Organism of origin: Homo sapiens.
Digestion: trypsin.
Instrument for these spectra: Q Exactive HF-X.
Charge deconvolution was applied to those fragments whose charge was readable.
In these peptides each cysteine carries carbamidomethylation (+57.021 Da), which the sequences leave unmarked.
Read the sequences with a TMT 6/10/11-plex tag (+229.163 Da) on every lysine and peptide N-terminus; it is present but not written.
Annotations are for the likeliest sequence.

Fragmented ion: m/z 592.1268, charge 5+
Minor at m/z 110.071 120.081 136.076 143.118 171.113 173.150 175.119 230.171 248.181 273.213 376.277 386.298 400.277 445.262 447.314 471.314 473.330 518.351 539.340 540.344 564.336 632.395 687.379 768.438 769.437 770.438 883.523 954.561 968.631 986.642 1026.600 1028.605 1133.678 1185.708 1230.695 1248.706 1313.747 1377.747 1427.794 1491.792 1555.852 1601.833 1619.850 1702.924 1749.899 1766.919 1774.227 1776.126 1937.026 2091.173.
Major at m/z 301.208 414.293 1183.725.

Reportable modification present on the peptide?
Yes. To be listed: oxidation on M7.

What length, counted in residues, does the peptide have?
Length: 22 residues.

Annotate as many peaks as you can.
imm(F) 120.081
intact tag 230.171
a1 273.213
b1 301.208
y1 376.277
b2 400.277
y2 447.314
b3 471.314
y3 518.351
y4 632.395
b6-H2O 968.631
b6 986.642
b7 1133.678
b8-H2O 1230.695
b8 1248.706
b9-CH4SO 1313.747
b9 1377.747
b10-CH4SO 1427.794
b10 1491.792
b11-CH4SO 1555.852
b11-H2O 1601.833
b11 1619.850
b12-CH4SO 1702.924
b12-NH3 1749.899
b12 1766.919
b14 1937.026

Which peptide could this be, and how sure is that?
AVATGKM[Oxidation]DENQFVAVTSTNAAK
Probability: 0.99
Competing matches: nothing close

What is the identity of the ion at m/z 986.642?
m/z 986.642 corresponds to b6, i.e. the first 6 residues (AVATGK), charge 1+.

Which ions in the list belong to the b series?
b1, b2, b3, b6, b7, b8, b9, b10, b11, b12 and b14.